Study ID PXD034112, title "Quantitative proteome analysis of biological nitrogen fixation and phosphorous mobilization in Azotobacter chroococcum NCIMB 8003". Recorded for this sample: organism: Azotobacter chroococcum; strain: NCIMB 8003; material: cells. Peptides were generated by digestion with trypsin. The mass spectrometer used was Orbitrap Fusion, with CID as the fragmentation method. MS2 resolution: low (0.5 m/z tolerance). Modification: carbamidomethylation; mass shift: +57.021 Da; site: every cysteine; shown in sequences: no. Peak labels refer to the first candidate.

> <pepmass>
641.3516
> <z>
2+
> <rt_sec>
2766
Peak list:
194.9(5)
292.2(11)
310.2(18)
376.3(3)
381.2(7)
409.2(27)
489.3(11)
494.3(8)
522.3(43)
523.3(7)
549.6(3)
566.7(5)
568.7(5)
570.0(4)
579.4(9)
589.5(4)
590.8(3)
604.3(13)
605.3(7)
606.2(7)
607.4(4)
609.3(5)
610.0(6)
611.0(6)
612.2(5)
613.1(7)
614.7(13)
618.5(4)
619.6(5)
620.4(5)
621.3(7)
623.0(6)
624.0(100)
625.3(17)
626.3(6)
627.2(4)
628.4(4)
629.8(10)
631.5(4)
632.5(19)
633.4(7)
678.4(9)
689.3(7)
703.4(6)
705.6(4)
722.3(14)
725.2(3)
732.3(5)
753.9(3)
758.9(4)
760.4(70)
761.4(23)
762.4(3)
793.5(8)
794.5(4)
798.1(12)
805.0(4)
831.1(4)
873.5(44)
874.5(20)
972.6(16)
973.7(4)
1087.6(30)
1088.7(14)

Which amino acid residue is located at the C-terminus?
Lysine [K].

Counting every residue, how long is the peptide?
Number of residues: 13.

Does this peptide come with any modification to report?
Nope.

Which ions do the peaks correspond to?
376.3 (y_4+), 489.3 (y_5+), 604.3 (y_6+), 703.4 (y_7+), 760.4 (y_8+), 873.5 (y_9+), 972.6 (y_10+), 1087.6 (y_11+), 310.2 (b_3+), 409.2 (b_4+), 522.3 (b_5+), 579.4 (b_6+), 678.4 (b_7+), 793.5 (b_8+), 292.2 (b_3-H2O+), 381.2 (a_4+), 494.3 (a_5+), 632.5 (p-H2O++), 523.3 (b_5+ 13C), 761.4 (y_8+ 13C), 794.5 (b_8+ 13C), 874.5 (y_9+ 13C), 973.7 (y_10+ 13C), 1088.7 (y_11+ 13C)

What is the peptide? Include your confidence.
- GHDVLGVDISAAK [confident, 99%]

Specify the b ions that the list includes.
b3, b4, b5, b6, b7 and b8.

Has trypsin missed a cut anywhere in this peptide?
None present.